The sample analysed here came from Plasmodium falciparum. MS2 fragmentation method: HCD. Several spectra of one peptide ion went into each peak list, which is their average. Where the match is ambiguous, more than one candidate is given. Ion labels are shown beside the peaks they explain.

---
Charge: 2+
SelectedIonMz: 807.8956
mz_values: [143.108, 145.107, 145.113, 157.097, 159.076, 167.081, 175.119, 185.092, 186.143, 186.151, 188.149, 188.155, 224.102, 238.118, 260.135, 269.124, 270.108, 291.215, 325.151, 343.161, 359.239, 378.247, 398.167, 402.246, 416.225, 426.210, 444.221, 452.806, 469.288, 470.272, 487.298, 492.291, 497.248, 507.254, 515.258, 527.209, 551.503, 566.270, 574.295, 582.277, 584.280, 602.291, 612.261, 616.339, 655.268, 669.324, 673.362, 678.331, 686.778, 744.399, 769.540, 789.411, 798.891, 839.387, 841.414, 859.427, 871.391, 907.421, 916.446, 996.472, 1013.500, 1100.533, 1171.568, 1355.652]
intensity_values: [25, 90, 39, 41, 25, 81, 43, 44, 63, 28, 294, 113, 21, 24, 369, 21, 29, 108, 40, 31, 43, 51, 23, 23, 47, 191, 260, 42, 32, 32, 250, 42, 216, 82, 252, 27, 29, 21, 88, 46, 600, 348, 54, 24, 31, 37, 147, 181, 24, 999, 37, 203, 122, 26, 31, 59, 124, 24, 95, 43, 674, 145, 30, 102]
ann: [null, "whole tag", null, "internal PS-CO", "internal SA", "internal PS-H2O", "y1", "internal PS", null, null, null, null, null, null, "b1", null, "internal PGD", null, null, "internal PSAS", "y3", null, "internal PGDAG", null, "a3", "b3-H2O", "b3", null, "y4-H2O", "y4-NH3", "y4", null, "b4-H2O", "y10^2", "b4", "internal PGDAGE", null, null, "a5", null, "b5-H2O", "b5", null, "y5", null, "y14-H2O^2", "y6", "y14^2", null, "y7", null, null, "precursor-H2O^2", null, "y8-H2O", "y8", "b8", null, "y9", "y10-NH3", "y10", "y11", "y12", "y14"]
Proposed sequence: [iTRAQ4plex]-DPSASPGDAGEQAIR
P(correct): 0.99
Formula: C63[13C]3H107N20[15N]O26 | Stretches of unproven order: P2-S3, A13-I14